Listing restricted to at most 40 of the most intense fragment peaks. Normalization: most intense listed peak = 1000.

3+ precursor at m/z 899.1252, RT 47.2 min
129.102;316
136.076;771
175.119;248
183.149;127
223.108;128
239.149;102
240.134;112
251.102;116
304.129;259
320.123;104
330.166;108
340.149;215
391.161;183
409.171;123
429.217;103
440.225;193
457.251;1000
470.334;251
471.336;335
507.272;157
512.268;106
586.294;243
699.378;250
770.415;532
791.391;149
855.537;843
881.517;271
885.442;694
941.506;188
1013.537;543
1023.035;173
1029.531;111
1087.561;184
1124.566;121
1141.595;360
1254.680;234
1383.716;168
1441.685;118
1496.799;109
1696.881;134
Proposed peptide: ASYSLEYGKAELEIQKDALEPGQR (99%)
Calculated mass: 2694.3501 Da
Matched intensity: 70%
Bonds covered: 16 of 23
Neutral mass: 2694.354 Da
Order not fixed by the main ion series: A1-S4, G8-K9, A10-E11, P21-Q23
Identified fragments:
| m/z | ion |
|---|---|
| 136.076 | imm Y |
| 175.119 | y1 |
| 223.108 | int SY-CO |
| 251.102 | int SY |
| 304.129 | b3-H2O |
| 330.166 | int SLE |
| 391.161 | b4-H2O |
| 409.171 | b4 |
| 440.225 | y4-NH3 |
| 457.251 | y4 |
| 507.272 | y9²⁺ |
| 586.294 | y5 |
| 699.378 | y6 |
| 770.415 | y7 |
| 885.442 | y8 |
| 941.506 | y17²⁺ |
| 1013.537 | y9 |
| 1023.035 | y18²⁺ |
| 1087.561 | y19²⁺ |
| 1124.566 | y10-NH3 |
| 1141.595 | y10 |
| 1254.680 | y11 |
| 1383.716 | y12 |
| 1441.685 | b13 |
| 1496.799 | y13 |
| 1696.881 | y15 |

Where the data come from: Species sampled: Homo sapiens. Experimental condition: clinical group: histologically normal; time: adult; material: natural killer cells; extract: basic reversed-phase peptide fractionation; method: basic reversed-phase fractionation, LTQ Orbitrap Elite; fraction: 27. Peptides were fragmented with HCD.